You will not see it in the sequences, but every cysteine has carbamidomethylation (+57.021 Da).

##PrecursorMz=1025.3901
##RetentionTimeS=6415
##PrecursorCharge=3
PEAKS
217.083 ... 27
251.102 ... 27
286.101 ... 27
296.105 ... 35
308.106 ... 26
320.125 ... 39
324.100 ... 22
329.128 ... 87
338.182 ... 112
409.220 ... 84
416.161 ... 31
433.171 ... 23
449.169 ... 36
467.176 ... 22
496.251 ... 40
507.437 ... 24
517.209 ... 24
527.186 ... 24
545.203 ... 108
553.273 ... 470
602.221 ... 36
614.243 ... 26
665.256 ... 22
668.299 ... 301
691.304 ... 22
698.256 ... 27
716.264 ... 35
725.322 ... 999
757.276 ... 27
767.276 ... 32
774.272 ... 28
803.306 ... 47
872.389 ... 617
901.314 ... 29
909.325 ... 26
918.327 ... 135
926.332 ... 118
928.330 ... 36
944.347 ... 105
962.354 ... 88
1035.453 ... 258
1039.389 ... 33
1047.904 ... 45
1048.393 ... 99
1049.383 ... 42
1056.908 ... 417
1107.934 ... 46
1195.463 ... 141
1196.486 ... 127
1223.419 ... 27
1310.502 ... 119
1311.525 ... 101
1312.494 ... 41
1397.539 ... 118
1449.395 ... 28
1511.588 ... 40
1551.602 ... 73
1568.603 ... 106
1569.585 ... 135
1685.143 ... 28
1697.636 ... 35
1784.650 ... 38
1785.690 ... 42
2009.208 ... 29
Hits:
- YSSEFCSTPACSEGNSDCYFGN[+0.9840]GSAYR | 0.99
Formula: C127H176N34O50S3
Share of listed intensity explained: 74%
Backbone bonds with an ion: 18 of 26
Order taken from the database: Y1-S2, S3-E4, S7-T8, P9-S12, D17-C18, Y26-R27
What each peak is: 217.083 int. SE, 251.102 b_2, 296.105 int. CY-CO, 308.106 int. FC, 320.125 b_3-H2O, 324.100 int. CY, 329.128 int. PAC, 338.182 y_2, 409.220 y_3, 416.161 int. PACS, 449.169 b_4-H2O, 467.176 b_4, 496.251 y_4, 545.203 int. PACSE, 553.273 y_5, 602.221 int. PACSEG, 614.243 b_5, 668.299 y_6, 725.322 y_7, 774.272 b_6, 872.389 y_8, 944.347 b_8-H2O, 962.354 b_8, 1035.453 y_9, 1047.904 y_19-H2O^2, 1048.393 y_19-NH3^2, 1056.908 y_19^2, 1310.502 y_11, 1397.539 y_12, 1511.588 y_13, 1568.603 y_14, 1697.636 y_15

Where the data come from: The specimen is from Homo sapiens. Recorded for this sample: strain: SKOV3; material: exosomes from cell culture; health: epithelial ovarian cancer; method: Q Exactive LC-MS/MS. Peptides were produced with trypsin as the protease. Which fragmentation method? HCD.